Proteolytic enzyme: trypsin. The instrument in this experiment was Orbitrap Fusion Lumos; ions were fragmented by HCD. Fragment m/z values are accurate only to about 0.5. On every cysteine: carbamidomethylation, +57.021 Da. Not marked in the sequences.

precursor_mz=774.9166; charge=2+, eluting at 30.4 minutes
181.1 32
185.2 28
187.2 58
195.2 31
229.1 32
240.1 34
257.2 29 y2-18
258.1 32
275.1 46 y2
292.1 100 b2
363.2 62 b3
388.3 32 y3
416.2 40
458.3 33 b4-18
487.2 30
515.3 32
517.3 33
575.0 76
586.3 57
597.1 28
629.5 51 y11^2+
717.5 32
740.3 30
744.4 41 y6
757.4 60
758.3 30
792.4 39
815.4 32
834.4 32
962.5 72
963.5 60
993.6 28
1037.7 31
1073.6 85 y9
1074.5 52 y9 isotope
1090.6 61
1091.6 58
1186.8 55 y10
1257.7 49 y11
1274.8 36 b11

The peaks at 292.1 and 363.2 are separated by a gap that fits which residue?
Between the peaks lies a gap of 71.1, matching alanine (A), for which the residue mass is 71.0.

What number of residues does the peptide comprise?
Number of residues: 13.

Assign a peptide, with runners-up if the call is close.
YQALAEEKDLLQK, 99%

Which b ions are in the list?
b2, b3 and b11.

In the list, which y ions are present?
y2, y3, y6, y9, y10 and y11.

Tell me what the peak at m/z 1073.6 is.
m/z 1073.6 = y9; the last 9 residues (AEEKDLLQK), charge 1+.

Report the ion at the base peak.
The m/z 292.1 peak is b2, meaning the first 2 residues (YQ), charge 1+.